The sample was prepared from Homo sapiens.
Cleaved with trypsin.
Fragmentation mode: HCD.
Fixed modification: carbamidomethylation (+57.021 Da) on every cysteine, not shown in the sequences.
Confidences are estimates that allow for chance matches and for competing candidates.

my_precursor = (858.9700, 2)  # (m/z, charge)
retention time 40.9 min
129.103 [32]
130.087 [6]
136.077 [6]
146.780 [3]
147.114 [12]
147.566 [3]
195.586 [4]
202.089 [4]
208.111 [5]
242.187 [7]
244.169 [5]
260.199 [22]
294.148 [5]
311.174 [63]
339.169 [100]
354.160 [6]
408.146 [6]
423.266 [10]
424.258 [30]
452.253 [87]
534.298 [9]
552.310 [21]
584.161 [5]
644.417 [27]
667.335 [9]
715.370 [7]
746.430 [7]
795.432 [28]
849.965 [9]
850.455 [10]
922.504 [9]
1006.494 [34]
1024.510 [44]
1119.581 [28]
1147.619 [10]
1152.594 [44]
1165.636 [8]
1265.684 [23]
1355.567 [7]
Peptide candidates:
* (pyro)-QNIILKNDKDEYLK [probable]
Modifications: cyclisation to pyroglutamate on the N-terminus
Molecular formula: C77H125N19O25
Calculated mass: 1715.9094 Da
Precursor error: +9.3 ppm
Share of listed intensity explained: 86%
Bond coverage: 11 of 13
From protein: Cilia- and flagella-associated protein 47 (CFAP47, Q6ZTR5)
Organism: Homo sapiens
Observed mass: 1715.925 Da
Residues whose order the peaks leave open: Q1-N2, N7-D8
Assignments: 147.114 y1; 260.199 y2; 423.266 y3; 552.310 y4; 667.335 y5; 795.432 y6; 1024.510 y8; 1152.594 y9; 1265.684 y10; 746.430 y12(2+); 339.169 b3; 452.253 b4; 922.504 b8; 1165.636 b10; 129.103 y1-H2O; 130.087 y1-NH3; 242.187 y2-H2O; 534.298 y4-H2O; 1006.494 y8-H2O; 1147.619 b10-H2O; 311.174 a3; 424.258 a4; 849.965 prec-H2O(2+); 850.455 prec-NH3(2+); 408.146 internal DEY; 136.077 Imm-Y